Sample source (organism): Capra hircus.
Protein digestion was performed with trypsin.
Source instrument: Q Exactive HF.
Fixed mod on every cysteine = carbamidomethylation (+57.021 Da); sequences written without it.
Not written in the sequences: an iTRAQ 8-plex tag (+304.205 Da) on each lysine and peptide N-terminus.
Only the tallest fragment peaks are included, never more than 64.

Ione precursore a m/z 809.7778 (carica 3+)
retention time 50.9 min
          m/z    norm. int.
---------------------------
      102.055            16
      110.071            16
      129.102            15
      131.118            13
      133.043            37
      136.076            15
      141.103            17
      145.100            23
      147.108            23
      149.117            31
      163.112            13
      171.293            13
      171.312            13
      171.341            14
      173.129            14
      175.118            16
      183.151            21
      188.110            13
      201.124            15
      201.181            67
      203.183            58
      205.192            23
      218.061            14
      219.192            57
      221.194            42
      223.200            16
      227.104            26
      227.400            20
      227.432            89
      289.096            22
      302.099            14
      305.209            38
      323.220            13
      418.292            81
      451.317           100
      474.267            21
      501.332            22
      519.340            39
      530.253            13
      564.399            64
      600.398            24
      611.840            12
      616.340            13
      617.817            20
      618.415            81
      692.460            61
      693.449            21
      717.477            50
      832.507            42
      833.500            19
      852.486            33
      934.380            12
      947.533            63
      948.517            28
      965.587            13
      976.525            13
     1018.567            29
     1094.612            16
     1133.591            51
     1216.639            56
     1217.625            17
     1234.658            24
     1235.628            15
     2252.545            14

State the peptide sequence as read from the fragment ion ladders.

Precursor (3+) at m/z 809.7778: neutral mass 2426.312 Da.

y ladder as read from the C-terminus, with water plus a proton (19.018) as the base:
y1 451.317: +432.299 = K(+304.21)
y2 564.399: +113.082 = L/I
y(n) 692.460: +128.061 = a mass that would fit Q, or A + G
y(n) 852.486: +160.026 = C(+57.02)
y(n) 965.587: +113.101 = L/I
y(n) 1094.612: +129.025 = E
What remains between the final y ion and the whole peptide (MH+)? 1332.71 = an open gap

b ions read from the N-terminal end; the starting point is a proton (1.007):
b1 418.292: +417.285 = L/I with the terminal +304.21
b2 519.340: +101.048 = T
b3 618.415: +99.075 = V
b4 717.477: +99.062 = V
b5 832.507: +115.030 = D
b6 947.533: +115.026 = D
b7 1018.567: +71.034 = A
b8 1133.591: +115.024 = D
b9 1234.658: +101.067 = T

b 1234.658 plus y 1094.612 differs from the neutral mass plus two protons by 99.06 = V

Combined: LTVVDDADTVELC[gap 128.061]LK. These steps give only the mass of each gap. L is written for L/I.

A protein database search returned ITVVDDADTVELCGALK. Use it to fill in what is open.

Gap 128.061 -> GA (128.059)
The peptide's calculated mass is 2426.319 Da.

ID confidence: very high
Assignments: y1 451.32; b1 418.29; b3 618.42; y2 564.40; b6 947.53; y4 692.46; b9-H2O 1216.64; b8 1133.59; b4 717.48; b5 832.51; b2 519.34; whole tag 305.21; immonium C(cam) 133.04; y5 852.49; b7 1018.57; b3-H2O 600.40; b9 1234.66; int. CGA 289.10; b2-H2O 501.33; y7 1094.61; immonium E 102.06; int. TV 201.12; int. DDA 302.10; int. TV-CO 173.13; y6 965.59